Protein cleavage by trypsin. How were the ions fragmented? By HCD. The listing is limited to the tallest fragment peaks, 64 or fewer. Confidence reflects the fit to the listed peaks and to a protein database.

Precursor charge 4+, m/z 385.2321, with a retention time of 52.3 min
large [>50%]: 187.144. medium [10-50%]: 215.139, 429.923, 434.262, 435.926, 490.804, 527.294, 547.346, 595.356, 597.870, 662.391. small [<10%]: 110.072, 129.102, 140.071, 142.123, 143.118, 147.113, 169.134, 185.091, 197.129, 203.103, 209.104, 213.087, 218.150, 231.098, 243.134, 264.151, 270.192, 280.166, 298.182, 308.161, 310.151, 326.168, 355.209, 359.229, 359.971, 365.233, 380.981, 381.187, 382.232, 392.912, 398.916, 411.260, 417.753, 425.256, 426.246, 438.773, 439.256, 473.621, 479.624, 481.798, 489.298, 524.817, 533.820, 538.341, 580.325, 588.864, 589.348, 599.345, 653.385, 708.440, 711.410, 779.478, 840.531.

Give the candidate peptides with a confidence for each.
TLETLIRLATAHAK
Confidence: 99%
Also possible: none in contention

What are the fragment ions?
147.113 y1, 218.150 y2, 355.209 y3, 426.246 y4, 527.294 y5, 264.151 y5²⁺, 711.410 y7, 434.262 y8²⁺, 490.804 y9²⁺, 547.346 y10²⁺, 365.233 y10³⁺, 597.870 y11²⁺, 398.916 y11³⁺, 662.391 y12²⁺, 479.624 y13³⁺, 359.971 y13⁴⁺, 215.139 b2, 129.102 y1-H2O, 580.325 y6-H2O, 425.256 y8-H2O²⁺, 481.798 y9-H2O²⁺, 538.341 y10-H2O²⁺, 588.864 y11-H2O²⁺, 197.129 b2-H2O, 326.168 b3-H2O, 653.385 b6-H2O, 187.144 a2, 203.103 internal-ET-CO, 209.104 internal-AH, 213.087 internal-ET-H2O, 231.098 internal-ET, 243.134 internal-LE, 270.192 internal-IR, 310.151 internal-TAH, 381.187 internal-ATAH, 110.072 H immonium